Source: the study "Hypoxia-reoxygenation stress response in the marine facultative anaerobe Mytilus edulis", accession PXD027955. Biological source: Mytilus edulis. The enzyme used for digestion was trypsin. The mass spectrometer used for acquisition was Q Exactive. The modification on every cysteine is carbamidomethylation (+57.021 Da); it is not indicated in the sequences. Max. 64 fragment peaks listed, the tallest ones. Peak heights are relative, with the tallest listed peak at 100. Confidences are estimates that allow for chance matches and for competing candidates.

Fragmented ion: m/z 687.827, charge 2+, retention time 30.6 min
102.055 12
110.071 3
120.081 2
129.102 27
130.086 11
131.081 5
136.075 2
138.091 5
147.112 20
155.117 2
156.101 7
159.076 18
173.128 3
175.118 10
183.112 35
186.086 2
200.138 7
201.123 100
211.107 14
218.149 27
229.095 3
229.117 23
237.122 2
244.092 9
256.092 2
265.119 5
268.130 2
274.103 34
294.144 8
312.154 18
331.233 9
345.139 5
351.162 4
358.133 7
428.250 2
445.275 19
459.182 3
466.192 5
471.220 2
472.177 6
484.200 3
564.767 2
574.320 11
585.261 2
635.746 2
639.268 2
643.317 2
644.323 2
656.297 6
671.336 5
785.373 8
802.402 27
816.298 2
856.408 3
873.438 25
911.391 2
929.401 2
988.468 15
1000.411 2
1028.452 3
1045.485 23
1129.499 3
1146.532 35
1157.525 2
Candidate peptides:
  EVTGDANNENIAK | 99%
Monoisotopic mass: 1373.6423 Da; Cleavages seen: 10 of 12; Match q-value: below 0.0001; From protein: RDH13 (MEDL_62962, A0A8S3UZ56); Protein positions: 298-310; Organism: Mytilus edulis; Neutral mass: 1373.639 Da
Assigned peaks: 102.06 is a1 | 129.10 is y1-H2O | 130.09 is y1-NH3 | 131.08 is TG-CO internal | 147.11 is y1 | 159.08 is TG internal | 186.09 is AN internal | 200.14 is y2-H2O | 201.12 is a2 | 211.11 is b2-H2O | 218.15 is y2 | 229.12 is b2 | 244.09 is NE internal | 256.09 is TGD-H2O internal | 274.10 is TGD internal | 312.15 is b3-H2O | 331.23 is y3 | 345.14 is TGDA internal | 358.13 is NNE internal | 428.25 is y4-NH3 | 445.28 is y4 | 471.22 is NENI internal | 472.18 is NNEN internal | 484.20 is b5-H2O | 564.77 is y11-H2O++ | 574.32 is y5 | 671.34 is y6-NH3 | 785.37 is y7-NH3 | 802.40 is y7 | 856.41 is y8-NH3 | 873.44 is y8 | 988.47 is y9 | 1028.45 is y10-NH3 | 1045.49 is y10 | 1129.50 is y11-NH3 | 1146.53 is y11